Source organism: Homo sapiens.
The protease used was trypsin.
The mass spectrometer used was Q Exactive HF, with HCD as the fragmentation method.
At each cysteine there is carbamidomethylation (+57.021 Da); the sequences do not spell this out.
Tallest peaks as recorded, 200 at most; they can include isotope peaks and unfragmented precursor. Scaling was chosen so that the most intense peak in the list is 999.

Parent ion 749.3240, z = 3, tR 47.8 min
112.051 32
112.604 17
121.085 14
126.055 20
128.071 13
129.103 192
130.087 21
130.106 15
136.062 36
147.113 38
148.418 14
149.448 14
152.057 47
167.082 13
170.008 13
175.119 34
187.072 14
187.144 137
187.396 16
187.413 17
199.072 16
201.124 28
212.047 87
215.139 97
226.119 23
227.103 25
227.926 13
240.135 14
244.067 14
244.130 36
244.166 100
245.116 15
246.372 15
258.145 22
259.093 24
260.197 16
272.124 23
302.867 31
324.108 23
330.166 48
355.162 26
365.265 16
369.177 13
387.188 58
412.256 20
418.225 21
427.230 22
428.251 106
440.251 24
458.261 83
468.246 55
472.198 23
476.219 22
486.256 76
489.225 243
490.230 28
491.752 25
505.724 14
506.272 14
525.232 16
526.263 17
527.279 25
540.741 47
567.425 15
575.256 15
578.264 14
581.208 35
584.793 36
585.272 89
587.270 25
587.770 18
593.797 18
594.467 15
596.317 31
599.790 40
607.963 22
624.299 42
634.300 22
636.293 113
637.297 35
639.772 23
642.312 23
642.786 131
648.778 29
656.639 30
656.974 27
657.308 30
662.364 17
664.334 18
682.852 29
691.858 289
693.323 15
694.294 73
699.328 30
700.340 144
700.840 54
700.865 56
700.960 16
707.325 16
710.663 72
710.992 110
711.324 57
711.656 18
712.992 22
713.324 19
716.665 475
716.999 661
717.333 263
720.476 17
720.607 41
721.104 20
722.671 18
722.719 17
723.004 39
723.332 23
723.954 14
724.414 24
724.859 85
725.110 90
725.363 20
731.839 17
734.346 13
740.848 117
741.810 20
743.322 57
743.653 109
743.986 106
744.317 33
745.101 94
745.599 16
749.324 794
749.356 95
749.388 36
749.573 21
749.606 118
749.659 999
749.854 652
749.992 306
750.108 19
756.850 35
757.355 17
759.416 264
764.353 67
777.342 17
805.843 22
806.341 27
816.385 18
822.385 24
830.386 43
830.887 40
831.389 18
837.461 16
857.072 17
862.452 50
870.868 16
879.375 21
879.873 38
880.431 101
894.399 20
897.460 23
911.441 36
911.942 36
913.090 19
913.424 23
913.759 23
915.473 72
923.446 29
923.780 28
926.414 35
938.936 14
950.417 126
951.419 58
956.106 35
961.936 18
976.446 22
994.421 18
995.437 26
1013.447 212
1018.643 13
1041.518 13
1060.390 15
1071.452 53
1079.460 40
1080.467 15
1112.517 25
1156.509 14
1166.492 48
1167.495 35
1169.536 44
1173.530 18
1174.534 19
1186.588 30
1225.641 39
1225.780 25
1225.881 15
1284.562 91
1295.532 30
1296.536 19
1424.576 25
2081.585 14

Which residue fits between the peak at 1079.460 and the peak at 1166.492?
The residue matching the gap of 87.032 is serine (S), residue mass 87.032.

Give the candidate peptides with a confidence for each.
RS[Phospho]EQLKEESEGEQFPGCR [very high]

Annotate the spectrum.
* 749.32 = precursor+++
* 717.00 = precursor-H3PO4+++ M+1
* 716.67 = precursor-H3PO4+++
* 717.33 = precursor-H3PO4+++ M+2
* 489.23 = y4
* 950.42 = y8
* 636.29 = y5
* 743.65 = precursor-NH3+++
* 743.99 = precursor-NH3+++ M+1
* 694.29 = b5
* 764.35 = y6
* 387.19 = int(KEE)
* 951.42 = y8 M+1
* 743.32 = precursor-H2O+++
* 1166.49 = y10
* 540.74 = b8++
* 830.39 = b14-H3PO4++
* 830.89 = b14-H3PO4++ M+1
* 599.79 = b10-H3PO4++
* 1079.46 = y9
* 879.87 = b14++ M+1
* 756.85 = b13-H3PO4++
* 637.30 = y5 M+1
* 1167.50 = y10 M+1
* 581.21 = b4
* 175.12 = y1
* 744.32 = precursor-NH3+++ M+2
* 596.32 = b5-H3PO4
* 1295.53 = y11
* 648.78 = b10++
* 490.23 = y4 M+1
* 806.34 = b13++ M+1
* 1424.58 = y12
* 491.75 = b8-H3PO4++
* 724.41 = b6-H3PO4
* 822.39 = b6
* 472.20 = y4-NH3
* 639.77 = b10-H2O++
* 324.11 = b2
* 427.23 = b7-H3PO4++
* 805.84 = b13++
* 476.22 = b7++
* 879.38 = b14++
* 741.81 = b12++
* 1296.54 = y11 M+1
* 831.39 = b14-H3PO4++ M+2
* 961.94 = y16++
* 757.36 = b13-H3PO4++ M+1
* 870.87 = b14-NH3++
* 1080.47 = y9 M+1
* 575.26 = b9-H2O++
* 245.12 = y4++
* 369.18 = int(KEE-H2O)

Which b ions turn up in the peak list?
b2, b4, b5, b6, b7, b8, b10, b12, b13 and b14.